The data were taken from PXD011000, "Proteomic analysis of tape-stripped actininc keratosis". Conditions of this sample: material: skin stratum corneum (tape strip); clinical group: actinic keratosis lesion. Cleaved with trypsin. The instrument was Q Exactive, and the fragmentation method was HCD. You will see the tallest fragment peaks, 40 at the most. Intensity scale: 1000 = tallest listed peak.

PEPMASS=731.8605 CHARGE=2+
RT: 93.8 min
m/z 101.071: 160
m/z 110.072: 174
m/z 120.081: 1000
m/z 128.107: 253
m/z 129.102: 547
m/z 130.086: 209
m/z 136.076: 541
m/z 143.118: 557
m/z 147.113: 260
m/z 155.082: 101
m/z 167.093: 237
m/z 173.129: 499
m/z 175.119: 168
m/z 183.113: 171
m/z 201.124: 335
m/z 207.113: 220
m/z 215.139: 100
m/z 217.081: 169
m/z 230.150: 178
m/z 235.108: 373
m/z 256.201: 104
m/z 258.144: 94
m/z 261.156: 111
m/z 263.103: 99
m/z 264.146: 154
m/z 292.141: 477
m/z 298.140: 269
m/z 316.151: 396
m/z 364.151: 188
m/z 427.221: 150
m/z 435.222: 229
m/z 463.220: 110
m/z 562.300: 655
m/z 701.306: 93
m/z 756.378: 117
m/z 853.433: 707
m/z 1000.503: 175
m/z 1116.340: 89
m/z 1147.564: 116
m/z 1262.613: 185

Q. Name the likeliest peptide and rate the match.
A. {"VTDFFPH(cam)PGFNK": "90%"}

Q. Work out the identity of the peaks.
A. 110.07 immonium H, 120.08 immonium F, 129.10 y1-H2O+, 130.09 y1-NH3+, 147.11 y1+, 155.08 internal-PG, 173.13 a2+, 183.11 b2-H2O+, 201.12 b2+, 217.08 internal-TD, 235.11 internal-DF-CO, 261.16 y2+, 263.10 internal-DF, 264.15 internal-PH(cam)-CO, 292.14 internal-PH(cam), 298.14 b3-H2O+, 316.15 b3+, 364.15 internal-TDF, 427.22 y7++, 435.22 a4+, 463.22 b4+, 562.30 y5+, 756.38 y6+, 853.43 y7+, 1000.50 y8+, 1147.56 y9+

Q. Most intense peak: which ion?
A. m/z 120.081 is immonium F: the immonium ion of phenylalanine.

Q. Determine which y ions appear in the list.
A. y1, y2, y5, y6, y7, y8 and y9.

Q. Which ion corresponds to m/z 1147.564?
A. Identity of m/z 1147.564: y9+ - the last 9 residues (FFPHPGFNK), charge 1+.

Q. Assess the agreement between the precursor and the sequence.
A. +1.6 ppm, based on a calculated m/z of 731.8593.